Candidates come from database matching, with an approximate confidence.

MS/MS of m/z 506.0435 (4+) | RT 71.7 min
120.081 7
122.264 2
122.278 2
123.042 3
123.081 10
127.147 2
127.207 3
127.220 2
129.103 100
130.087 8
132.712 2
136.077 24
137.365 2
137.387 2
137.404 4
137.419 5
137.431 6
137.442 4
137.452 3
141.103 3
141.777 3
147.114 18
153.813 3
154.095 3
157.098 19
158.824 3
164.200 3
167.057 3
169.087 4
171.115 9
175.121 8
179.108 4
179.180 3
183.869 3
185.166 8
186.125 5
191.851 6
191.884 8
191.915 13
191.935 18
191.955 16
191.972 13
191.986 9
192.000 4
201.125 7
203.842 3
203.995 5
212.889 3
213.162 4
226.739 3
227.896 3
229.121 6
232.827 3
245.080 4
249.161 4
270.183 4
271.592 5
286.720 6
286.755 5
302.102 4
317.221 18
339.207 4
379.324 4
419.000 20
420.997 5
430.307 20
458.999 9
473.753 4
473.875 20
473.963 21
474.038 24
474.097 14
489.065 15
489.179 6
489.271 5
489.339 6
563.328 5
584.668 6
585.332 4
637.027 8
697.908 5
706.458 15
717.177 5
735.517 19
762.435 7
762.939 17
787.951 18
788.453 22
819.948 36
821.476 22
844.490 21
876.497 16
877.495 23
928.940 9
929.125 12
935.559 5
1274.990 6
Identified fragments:
- 129.10: y1-H2O
- 130.09: y1-NH3
- 136.08: Imm-Y
- 147.11: y1
- 171.12: b2
- 270.18: b3
- 302.10: int. DEG
- 317.22: y3
- 430.31: y4
- 584.67: y15+++
- 697.91: y12++
- 706.46: y6
- 762.44: y13++
- 787.95: y14-CH4SO++
- 788.45: y14-CH4SO++ 13C
- 819.95: y14++
- 821.48: y7
- 844.49: y15-CH4SO++
- 876.50: y15++
Leading candidate: IGVLDEGKM[Oxidation]KLDYILGLK
Chance of being right: 99%
Could also be: none close
Theoretical neutral mass: 2020.1279 Da; Mass error: +8.4 ppm; Intensity explained: 40%; Source protein: Small ribosomal subunit protein uS4 (RPS9, P46781); Protein positions: 84-101; Species: Homo sapiens; Order taken from the database: I1-G2, G7-L11, Y13-I14, G16-L17

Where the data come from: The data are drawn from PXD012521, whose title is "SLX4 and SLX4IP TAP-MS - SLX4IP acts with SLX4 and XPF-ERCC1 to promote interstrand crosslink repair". Biological source: Homo sapiens. Recorded for this sample: strain: HEK293T; material: cells; treatment: mitomycin C; dose: 100 ng/ml; time: 24 h; extract: tandem affinity purification (streptavidin and S-protein beads). The protein sample was treated with trypsin for digestion. Acquired on Q Exactive with HCD.